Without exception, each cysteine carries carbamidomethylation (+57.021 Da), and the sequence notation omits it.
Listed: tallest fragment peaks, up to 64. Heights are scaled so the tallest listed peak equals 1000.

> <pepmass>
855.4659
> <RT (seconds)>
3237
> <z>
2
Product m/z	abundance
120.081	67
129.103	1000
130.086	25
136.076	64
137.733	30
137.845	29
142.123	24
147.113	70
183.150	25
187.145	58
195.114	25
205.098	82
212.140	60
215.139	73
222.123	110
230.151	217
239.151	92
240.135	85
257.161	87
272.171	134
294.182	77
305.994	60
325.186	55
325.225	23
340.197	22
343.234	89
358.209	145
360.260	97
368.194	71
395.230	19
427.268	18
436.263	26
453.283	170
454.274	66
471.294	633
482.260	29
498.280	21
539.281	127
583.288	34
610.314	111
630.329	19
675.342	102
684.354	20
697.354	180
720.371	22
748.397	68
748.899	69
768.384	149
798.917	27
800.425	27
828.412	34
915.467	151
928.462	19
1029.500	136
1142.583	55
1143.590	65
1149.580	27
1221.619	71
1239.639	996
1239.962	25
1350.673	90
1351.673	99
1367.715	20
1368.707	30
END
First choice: ITKQPLNFASAGSTFK
Reliability: 0.99
Modified residues: none
Calculated monoisotopic mass: 1708.9148 Da
Precursor error: +1.4 ppm
Intensity explained: 83%
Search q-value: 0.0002
Protein: UDP-N-acetylenolpyruvoylglucosamine reductase (murB, Q180P9)
Location: 215-230
Species: Clostridioides difficile
Residues whose order the peaks leave open: none
Peak labels:
y1 +K: 147.113
y2 +F: 294.182
y3 +T: 395.230
y4 +S: 482.260
y5 +G: 539.281
y6 +A: 610.314
y7 +S: 697.354
y8 +A: 768.384
y9 +F: 915.467
y10 +N: 1029.500
y11 +L: 1142.583
y12 +P: 1239.639
y13 +Q: 1367.715
y13++: 684.354
y14++ +K: 748.397
y15++ +T: 798.917
b2 +IT: 215.139
b3 +K: 343.234
b4 +Q: 471.294
y1-H2O: 129.103
y1-NH3: 130.086
y12-H2O: 1221.619
y13-NH3: 1350.673
y13-H2O++: 675.342
b3-H2O: 325.225
b4-H2O: 453.283
b4-NH3: 454.274
b9-H2O++: 498.280
a2: 187.145
int. TK-H2O: 212.140
int. TK: 230.151
int. KQ: 257.161
int. PLN: 325.186
int. TKQ-H2O: 340.197
int. TKQ: 358.209
int. PLNFAS: 630.329
imm(F): 120.081
y14++ 13C: 748.899
y11 13C: 1143.590
y13-NH3 13C: 1351.673
y13 13C: 1368.707

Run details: Organism of origin: Clostridioides difficile 630. Experimental condition: strain: 630; material: spores; extract: total spore proteins, urea 8 M. The protein sample was treated with trypsin for digestion. Acquisition: HCD on Q Exactive HF.